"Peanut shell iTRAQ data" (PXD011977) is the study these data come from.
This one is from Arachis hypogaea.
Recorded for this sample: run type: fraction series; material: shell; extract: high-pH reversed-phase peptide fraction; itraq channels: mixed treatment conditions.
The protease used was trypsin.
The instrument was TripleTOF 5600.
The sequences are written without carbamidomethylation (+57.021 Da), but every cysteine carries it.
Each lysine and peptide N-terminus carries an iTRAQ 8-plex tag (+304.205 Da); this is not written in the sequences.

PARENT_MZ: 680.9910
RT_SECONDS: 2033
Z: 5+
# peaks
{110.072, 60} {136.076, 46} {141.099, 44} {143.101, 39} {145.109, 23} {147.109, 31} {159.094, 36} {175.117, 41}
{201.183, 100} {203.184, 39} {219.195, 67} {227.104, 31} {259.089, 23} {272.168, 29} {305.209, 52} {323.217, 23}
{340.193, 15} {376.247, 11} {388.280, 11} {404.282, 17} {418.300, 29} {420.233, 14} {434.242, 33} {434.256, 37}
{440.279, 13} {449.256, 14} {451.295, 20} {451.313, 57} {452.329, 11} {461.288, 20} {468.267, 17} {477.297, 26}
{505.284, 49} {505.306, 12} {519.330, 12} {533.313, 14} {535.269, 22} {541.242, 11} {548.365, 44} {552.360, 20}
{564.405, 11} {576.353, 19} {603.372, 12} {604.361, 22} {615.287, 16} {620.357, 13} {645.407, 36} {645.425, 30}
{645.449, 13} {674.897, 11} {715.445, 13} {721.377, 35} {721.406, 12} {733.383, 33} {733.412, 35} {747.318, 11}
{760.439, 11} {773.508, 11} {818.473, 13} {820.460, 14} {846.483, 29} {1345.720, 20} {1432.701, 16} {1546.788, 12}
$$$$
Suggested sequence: EAVELPLTHPELYEDIGIKPPK, probability 0.90
Modifications: only the fixed ones | Chemical formula: C136[13C]21H254N35[15N]3O44 | Calculated mass: 3399.9422 Da | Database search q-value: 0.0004 | Precursor neutral mass: 3399.919 Da | Order not shown by the fragments: P6-K19
Peaks accounted for: 110.072 [imm. H], 136.076 [imm. Y], 323.217 [y3^2], 434.256 [b1], 451.313 [y1], 477.297 [a2], 505.284 [b2], 548.365 [y2], 604.361 [b3], 645.425 [y3], 733.412 [b4], 747.318 [int(PELYED)], 846.483 [b5]